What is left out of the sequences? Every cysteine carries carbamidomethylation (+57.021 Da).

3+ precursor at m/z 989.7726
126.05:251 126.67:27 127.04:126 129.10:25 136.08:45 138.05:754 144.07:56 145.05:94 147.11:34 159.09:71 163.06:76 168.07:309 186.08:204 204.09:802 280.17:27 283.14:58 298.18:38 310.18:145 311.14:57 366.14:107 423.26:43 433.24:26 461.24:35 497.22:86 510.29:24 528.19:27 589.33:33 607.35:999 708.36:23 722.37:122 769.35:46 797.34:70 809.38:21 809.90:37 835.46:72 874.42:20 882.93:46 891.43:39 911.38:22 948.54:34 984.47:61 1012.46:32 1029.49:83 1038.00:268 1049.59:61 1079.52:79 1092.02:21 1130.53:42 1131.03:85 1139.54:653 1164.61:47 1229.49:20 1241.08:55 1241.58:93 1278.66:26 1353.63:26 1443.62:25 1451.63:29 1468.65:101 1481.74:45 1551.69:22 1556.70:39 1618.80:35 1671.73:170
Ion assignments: 147.11 = y1 +K | 310.18 = y2 +Y | 423.26 = y3 +L | 510.29 = y4 +S | 607.35 = y5 +P | 722.37 = y6 +D | 835.46 = y7 +L | 948.54 = y8 +L | 1049.59 = y9 +T | 1164.61 = y10 +D | 1278.66 = y11 +N | 708.36 = y12²⁺ +H | 882.93 = y14²⁺ +WY | 311.14 = b2 +YF | 497.22 = b3 +W | 797.34 = b5 +YH | 911.38 = b6 +N | 1353.63 = b10 | 1468.65 = b11 +D | 129.10 = y1-H2O | 589.33 = y5-H2O | 1451.63 = b11-NH3 | 283.14 = a2 | 769.35 = a5 | 138.05 = HexNAc fragment oxonium | 144.07 = HexNAc fragment oxonium | 168.07 = HexNAc-2H2O oxonium | 186.08 = HexNAc-H2O oxonium | 204.09 = HexNAc oxonium | 366.14 = HexHexNAc oxonium | 528.19 = Hex2HexNAc oxonium | 1038.00 = Y0²⁺ | 1139.54 = Y1²⁺ | 1241.08 = Y2²⁺ | 280.17 = internal-PSL-H2O | 298.18 = internal-PSL | 461.24 = internal-PSLY | 136.08 = Imm-Y | 159.09 = Imm-W | 1241.58 = Y2²⁺ M+1
Candidate peptides: {"YFWYHN(HexNAc2Hex3)DTLLDPSLYK": "90%"}
Calculated mass: 2966.3008 Da; Precursor error: -1.6 ppm; Intensity explained: 80%; Cleavages seen: 14 of 15; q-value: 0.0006; Taxon: Homo sapiens; Observed mass: 2966.296 Da

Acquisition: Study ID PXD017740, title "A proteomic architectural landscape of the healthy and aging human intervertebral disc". Organism: Homo sapiens. Recorded for this sample: material: intervertebral disc; extract: 4M guanidine hydrochloride extract, tryptic peptides; fraction: high pH reversed-phase fraction 2. Cleavage enzyme: trypsin. Mass spectrometer: Orbitrap Fusion Lumos. Fragmentation method: HCD.